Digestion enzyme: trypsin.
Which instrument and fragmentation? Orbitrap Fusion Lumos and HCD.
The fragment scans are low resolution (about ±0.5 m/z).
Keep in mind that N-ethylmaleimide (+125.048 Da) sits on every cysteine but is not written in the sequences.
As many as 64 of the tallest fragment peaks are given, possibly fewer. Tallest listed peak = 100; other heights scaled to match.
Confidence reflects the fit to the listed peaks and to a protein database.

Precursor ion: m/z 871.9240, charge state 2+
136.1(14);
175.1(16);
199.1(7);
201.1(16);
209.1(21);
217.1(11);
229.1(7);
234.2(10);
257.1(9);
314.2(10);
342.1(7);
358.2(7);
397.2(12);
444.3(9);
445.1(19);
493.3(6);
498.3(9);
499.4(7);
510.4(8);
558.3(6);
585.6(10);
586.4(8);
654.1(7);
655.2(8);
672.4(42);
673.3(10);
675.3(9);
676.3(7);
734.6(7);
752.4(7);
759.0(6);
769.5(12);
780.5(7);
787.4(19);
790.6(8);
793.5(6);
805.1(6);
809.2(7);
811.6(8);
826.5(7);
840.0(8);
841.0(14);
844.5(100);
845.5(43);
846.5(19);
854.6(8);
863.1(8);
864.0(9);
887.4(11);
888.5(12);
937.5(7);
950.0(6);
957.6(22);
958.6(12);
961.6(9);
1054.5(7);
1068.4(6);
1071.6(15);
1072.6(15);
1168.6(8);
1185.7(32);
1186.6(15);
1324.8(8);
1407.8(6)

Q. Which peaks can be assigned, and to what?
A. y1 = 175.1; y4 = 498.3; y5 = 585.6; y7 = 787.4; y8 = 844.5; y9 = 957.6; y10 = 1071.6; y11 = 1185.7; b2 = 217.1; b3 = 445.1; b4 = 558.3; y8-H2O = 826.5; y11-NH3 = 1168.6; b2-H2O = 199.1; b5-NH3 = 655.2; y6 or b5 = 672.4; y7-H2O or b6-NH3 = 769.5; precursor-H2O²⁺ = 863.1; y8+i = 845.5; y9+i = 958.6; y11+i = 1186.6

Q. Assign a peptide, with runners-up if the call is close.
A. SECLNNIGDSSPLIR
Est. probability: 99%

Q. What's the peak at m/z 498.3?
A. The peak at m/z 498.3 comes from y4, that is, the last 4 residues (PLIR), charge 1+.

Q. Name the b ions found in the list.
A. b2, b3 and b4.

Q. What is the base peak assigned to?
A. For m/z 844.5, the assignment is y8: the last 8 residues (GDSSPLIR), charge 1+.